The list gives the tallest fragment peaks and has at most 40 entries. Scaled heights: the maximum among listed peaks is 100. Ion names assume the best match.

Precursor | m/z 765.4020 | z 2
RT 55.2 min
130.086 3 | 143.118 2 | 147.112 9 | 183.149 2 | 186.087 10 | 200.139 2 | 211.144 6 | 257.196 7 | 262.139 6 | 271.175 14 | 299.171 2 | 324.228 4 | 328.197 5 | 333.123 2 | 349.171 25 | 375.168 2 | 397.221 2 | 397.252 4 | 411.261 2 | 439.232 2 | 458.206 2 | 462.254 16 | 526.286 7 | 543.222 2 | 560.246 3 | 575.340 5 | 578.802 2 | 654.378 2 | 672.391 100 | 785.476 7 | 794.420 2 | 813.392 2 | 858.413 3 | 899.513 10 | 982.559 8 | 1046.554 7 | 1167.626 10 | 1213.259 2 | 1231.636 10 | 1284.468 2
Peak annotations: 130.086 (y1-NH3) | 147.112 (y1) | 183.149 (int. IP-CO) | 186.087 (b3) | 211.144 (int. IP) | 262.139 (y2) | 271.175 (a4) | 299.171 (b4) | 324.228 (int. IPL) | 333.123 (int. GQM[Oxidation]) | 349.171 (y3) | 375.168 (int. M[Oxidation]NI) | 411.261 (int. PLLS) | 462.254 (y4) | 526.286 (int. PLLSD) | 575.340 (y5) | 578.802 (y10-H2O++) | 654.378 (y6-H2O) | 672.391 (y6) | 785.476 (y7) | 858.413 (b9) | 899.513 (y8) | 982.559 (y9-CH4SO) | 1046.554 (y9) | 1231.636 (y11)
Sequences that fit:
  AGGLGQM[Oxidation]NIPLLSDK (prob. 0.99)
Calculated mass: 1528.7919 Da
Error: -1.6 ppm
Matched intensity: 84%
Cleavages seen: 11 of 14
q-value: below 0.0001
Stretches of unproven order: A1-G3, G5-Q6

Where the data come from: Sample species: Schistosoma mansoni. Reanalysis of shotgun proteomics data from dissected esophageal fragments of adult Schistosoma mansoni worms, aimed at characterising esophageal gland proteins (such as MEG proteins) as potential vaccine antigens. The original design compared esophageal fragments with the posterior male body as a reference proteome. Conditions of this sample: material: esophageal fragment of adult worm; time: adult, 45 days after mouse infection. The sample was digested using trypsin. Analysis was carried out on Q Exactive HF.